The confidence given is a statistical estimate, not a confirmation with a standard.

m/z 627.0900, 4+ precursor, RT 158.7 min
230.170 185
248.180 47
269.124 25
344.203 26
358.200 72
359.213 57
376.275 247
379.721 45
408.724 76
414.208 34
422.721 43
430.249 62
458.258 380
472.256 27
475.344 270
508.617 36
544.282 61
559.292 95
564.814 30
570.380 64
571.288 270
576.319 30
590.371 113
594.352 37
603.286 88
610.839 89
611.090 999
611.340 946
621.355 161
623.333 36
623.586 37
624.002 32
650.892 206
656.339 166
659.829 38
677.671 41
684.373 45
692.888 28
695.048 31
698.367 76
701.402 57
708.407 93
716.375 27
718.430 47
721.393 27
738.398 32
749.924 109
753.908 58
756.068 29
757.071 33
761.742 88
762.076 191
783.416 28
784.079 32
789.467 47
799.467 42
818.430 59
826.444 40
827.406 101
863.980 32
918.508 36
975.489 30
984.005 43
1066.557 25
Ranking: {"(tmt)-EAEREVM(ox)DLLREAQDVK(tmt)": "99%"}
Monoisotopic mass: 2504.3310 Da
Explained intensity: 61%
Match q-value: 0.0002
Source protein: Laminin subunit gamma-1 (LAMC1, P11047)
Location: 1077-1093
Residues whose order the peaks leave open: none
Peak labels:
mz,ion
376.275,y1
475.344,y2
590.371,y3
718.430,y4
789.467,y5
918.508,y6
594.352,y8²⁺
650.892,y9²⁺
708.407,y10²⁺
359.213,b1
430.249,b2
559.292,b3
358.200,b4²⁺
422.721,b5²⁺
472.256,b6²⁺
603.286,b8²⁺
659.829,b9²⁺
716.375,b10²⁺
677.671,b15³⁺
701.402,y4-NH3
698.367,b4-NH3
827.406,b5-NH3
414.208,b5-NH3²⁺
611.090,parent-CH4SO⁴⁺
230.170,tag ion
611.340,parent-CH4SO⁴⁺ 13C

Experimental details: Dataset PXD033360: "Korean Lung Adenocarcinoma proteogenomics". The material is from Homo sapiens. The sample: material: lung tissue; clinical group: never-smoker lung adenocarcinoma without EGFR or ALK alteration; extract: tryptic peptides, high-pH reversed-phase fraction, global proteome; fraction: 21. Enzyme: trypsin. Precursors were fragmented using HCD; instrument: Q Exactive.